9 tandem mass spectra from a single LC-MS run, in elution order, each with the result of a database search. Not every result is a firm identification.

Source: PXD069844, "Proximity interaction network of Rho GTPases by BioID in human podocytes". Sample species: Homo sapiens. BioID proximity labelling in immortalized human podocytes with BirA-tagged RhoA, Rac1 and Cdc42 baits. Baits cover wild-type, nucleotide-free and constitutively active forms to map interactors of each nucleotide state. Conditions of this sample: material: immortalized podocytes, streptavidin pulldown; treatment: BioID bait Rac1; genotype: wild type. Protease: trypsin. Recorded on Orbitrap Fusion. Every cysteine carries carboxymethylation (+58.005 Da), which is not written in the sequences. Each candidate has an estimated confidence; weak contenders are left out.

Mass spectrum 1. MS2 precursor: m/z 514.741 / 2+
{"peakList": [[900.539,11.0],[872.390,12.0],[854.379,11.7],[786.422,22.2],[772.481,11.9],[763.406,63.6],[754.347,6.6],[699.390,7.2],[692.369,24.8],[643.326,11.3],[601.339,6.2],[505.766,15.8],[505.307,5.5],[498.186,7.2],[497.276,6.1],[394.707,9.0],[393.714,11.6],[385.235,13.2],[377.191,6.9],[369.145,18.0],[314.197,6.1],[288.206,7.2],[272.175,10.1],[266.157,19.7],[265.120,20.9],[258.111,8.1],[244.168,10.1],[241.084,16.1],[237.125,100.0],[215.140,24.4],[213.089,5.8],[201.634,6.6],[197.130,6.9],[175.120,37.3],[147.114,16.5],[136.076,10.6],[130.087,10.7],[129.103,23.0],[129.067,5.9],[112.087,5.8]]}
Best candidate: [Gln->pyro-Glu]-QEQEEARR - 95%
Modifications: cyclisation to pyroglutamate on the N-terminus; Species: Homo sapiens
Ion assignments:
| m/z | ion |
|---|---|
| 175.12 | y1 |
| 266.16 | y4++ |
| 394.71 | y6++ |
| 241.08 | b2 |
| 369.15 | b3 |
| 498.19 | b4 |
| 854.38 | b7 |
| 314.20 | y2-NH3 |
| 385.24 | y3-NH3 |
| 643.33 | y5-NH3 |
| 213.09 | a2 |
| 112.09 | Imm-R-NH3 |

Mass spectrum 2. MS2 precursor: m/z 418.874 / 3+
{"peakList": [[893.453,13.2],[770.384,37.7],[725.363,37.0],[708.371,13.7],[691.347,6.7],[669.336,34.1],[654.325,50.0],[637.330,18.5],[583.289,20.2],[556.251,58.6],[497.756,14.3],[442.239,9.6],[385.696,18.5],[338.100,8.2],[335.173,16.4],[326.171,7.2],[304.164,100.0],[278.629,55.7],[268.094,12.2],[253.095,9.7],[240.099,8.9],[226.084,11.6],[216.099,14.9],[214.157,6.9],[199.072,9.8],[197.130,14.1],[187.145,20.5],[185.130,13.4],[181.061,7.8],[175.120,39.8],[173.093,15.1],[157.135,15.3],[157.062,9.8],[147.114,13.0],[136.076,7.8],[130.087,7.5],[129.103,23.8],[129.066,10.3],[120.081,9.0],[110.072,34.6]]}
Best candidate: NEQLTLHDER - 99%
Modifications: none; Species: Homo sapiens
Ion assignments:
| m/z | ion |
|---|---|
| 175.12 | y1 |
| 304.16 | y2 |
| 556.25 | y4 |
| 278.63 | y4++ |
| 669.34 | y5 |
| 335.17 | y5++ |
| 770.38 | y6 |
| 385.70 | y6++ |
| 442.24 | y7++ |
| 497.76 | y8-NH3++ |
| 226.08 | b2-H2O |
| 216.10 | a2 |
| 253.10 | HD internal |
| 110.07 | Imm-H |

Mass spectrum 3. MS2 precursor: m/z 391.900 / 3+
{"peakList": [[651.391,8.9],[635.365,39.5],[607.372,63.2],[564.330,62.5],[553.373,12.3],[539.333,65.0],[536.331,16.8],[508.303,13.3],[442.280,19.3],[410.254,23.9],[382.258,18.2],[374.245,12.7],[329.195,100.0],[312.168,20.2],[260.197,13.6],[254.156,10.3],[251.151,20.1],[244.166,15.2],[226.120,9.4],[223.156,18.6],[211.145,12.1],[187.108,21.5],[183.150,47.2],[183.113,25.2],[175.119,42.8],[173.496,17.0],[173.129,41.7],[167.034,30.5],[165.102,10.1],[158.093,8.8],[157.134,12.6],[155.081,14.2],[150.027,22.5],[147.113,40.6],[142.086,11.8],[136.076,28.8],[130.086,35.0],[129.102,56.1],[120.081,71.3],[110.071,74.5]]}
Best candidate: RPGVPGAPLPGR - 99%
Modifications: none; Species: Homo sapiens
Ion assignments:
| m/z | ion |
|---|---|
| 175.12 | y1 |
| 329.20 | y3 |
| 165.10 | y3++ |
| 442.28 | y4 |
| 539.33 | y5 |
| 410.25 | b4 |
| 254.16 | b5++ |
| 564.33 | b6 |
| 635.37 | b7 |
| 158.09 | y1-NH3 |
| 312.17 | y3-NH3 |
| 382.26 | a4 |
| 536.33 | a6 |
| 607.37 | a7 |
| 226.12 | PGA internal |

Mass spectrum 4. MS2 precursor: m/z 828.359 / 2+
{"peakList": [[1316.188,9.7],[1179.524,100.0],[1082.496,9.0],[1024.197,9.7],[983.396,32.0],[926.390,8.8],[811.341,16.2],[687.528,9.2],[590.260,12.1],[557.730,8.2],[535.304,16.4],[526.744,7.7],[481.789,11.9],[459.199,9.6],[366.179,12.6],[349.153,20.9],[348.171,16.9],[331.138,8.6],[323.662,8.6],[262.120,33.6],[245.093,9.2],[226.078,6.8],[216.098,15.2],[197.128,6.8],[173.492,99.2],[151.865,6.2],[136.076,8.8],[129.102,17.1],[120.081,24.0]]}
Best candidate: FNSQPVGDCDFNVR - 90%
Modifications: only the fixed ones; Species: Homo sapiens
Ion assignments:
| m/z | ion |
|---|---|
| 535.30 | y4 |
| 811.34 | y6 |
| 926.39 | y7 |
| 983.40 | y8 |
| 1179.52 | y10 |
| 590.26 | y10++ |
| 262.12 | b2 |
| 349.15 | b3 |
| 245.09 | b2-NH3 |
| 331.14 | b3-H2O |
| 459.20 | b4-H2O |
| 197.13 | PV internal |
| 216.10 | SQ internal |
| 120.08 | Imm-F |

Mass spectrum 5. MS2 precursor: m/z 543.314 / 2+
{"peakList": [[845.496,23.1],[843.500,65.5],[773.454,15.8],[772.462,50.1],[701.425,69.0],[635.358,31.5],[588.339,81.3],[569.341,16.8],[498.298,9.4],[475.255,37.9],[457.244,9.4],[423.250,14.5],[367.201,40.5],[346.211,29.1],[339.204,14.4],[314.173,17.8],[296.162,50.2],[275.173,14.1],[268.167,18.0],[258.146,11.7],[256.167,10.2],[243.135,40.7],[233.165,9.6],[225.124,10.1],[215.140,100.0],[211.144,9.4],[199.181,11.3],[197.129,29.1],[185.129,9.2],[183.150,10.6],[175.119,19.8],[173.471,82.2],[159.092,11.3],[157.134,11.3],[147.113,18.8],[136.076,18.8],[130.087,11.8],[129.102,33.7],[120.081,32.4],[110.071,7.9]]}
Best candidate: ELAALLEAQK - 99%
Modifications: none; Species: Homo sapiens
Ion assignments:
| m/z | ion |
|---|---|
| 147.11 | y1 |
| 275.17 | y2 |
| 346.21 | y3 |
| 475.26 | y4 |
| 588.34 | y5 |
| 701.43 | y6 |
| 772.46 | y7 |
| 843.50 | y8 |
| 243.14 | b2 |
| 314.17 | b3 |
| 498.30 | b5 |
| 129.10 | y1-H2O |
| 130.09 | y1-NH3 |
| 258.15 | y2-NH3 |
| 457.24 | y4-H2O |
| 225.12 | b2-H2O |
| 296.16 | b3-H2O |
| 367.20 | b4-H2O |
| 215.14 | a2 |
| 157.13 | LA-CO internal |
| 185.13 | LA internal |
| 256.17 | LAA internal |

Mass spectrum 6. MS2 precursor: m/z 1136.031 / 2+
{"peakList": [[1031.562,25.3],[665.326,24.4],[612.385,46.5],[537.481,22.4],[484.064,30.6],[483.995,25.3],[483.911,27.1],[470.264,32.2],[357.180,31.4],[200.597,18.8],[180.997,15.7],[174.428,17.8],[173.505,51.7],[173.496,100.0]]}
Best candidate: NIELICQENEGENDPVLQR - 60%
Ion assignments:
| m/z | ion |
|---|---|
| 612.39 | y5 |
| 357.18 | b3 |
| 470.26 | b4 |

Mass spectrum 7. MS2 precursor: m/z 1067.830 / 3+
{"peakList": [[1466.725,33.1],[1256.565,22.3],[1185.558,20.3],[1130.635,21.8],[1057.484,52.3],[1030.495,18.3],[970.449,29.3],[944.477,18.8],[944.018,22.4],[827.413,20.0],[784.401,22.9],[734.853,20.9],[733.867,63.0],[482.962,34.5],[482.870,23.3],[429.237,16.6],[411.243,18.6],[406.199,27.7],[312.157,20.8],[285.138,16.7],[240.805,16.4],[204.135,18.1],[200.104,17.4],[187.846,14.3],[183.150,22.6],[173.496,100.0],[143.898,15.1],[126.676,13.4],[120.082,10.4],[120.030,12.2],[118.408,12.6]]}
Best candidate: TCSLSGEQQDVSIDLTPLAQSGGSSYISDGK - 60%
Ion assignments:
| m/z | ion |
|---|---|
| 204.14 | y2 |
| 406.20 | y4 |
| 970.45 | y10 |
| 1057.48 | y11 |
| 1185.56 | y12 |
| 1256.57 | y13 |
| 1466.73 | y15 |
| 733.87 | y15++ |
| 784.40 | y16++ |
| 429.24 | SIDL internal |

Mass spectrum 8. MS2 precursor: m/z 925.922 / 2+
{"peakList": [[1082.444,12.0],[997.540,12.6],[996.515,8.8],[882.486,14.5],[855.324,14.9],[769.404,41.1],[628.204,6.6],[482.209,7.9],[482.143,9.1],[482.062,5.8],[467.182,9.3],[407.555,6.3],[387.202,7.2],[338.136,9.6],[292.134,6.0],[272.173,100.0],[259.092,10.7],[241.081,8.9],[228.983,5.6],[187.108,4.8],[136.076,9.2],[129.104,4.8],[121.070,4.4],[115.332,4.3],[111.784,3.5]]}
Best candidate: [Gln->pyro-Glu]-QPEECNLNLPVWDPR - 99%
Modifications: cyclisation to pyroglutamate on the N-terminus; Species: Homo sapiens
Ion assignments:
| m/z | ion |
|---|---|
| 272.17 | y2 |
| 387.20 | y3 |
| 769.40 | y6 |
| 882.49 | y7 |
| 996.52 | y8 |
| 338.14 | b3 |
| 467.18 | b4 |
| 628.20 | b5 |
| 855.32 | b7 |
| 1082.44 | b9 |
| 241.08 | EE-H2O internal |
| 259.09 | EE internal |

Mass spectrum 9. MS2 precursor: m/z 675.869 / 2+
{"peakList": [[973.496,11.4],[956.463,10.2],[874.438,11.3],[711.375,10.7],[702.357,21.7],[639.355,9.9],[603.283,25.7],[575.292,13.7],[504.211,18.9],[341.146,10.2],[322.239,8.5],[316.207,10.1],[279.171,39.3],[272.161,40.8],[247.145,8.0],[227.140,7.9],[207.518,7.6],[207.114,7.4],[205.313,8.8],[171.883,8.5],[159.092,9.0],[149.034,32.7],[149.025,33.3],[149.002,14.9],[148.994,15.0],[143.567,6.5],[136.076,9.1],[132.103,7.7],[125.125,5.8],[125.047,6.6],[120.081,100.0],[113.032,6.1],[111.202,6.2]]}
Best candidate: TGLVPENYVVFL - 99%
Modifications: none; Species: Homo sapiens
Ion assignments:
| m/z | ion |
|---|---|
| 132.10 | y1 |
| 279.17 | y2 |
| 272.16 | b3 |
| 711.38 | b7 |
| 874.44 | b8 |
| 973.50 | b9 |
| 956.46 | b9-NH3 |
| 247.15 | VF internal |
| 341.15 | PEN internal |
| 504.21 | PENY internal |
| 603.28 | PENYV internal |
| 120.08 | Imm-F |
| 136.08 | Imm-Y |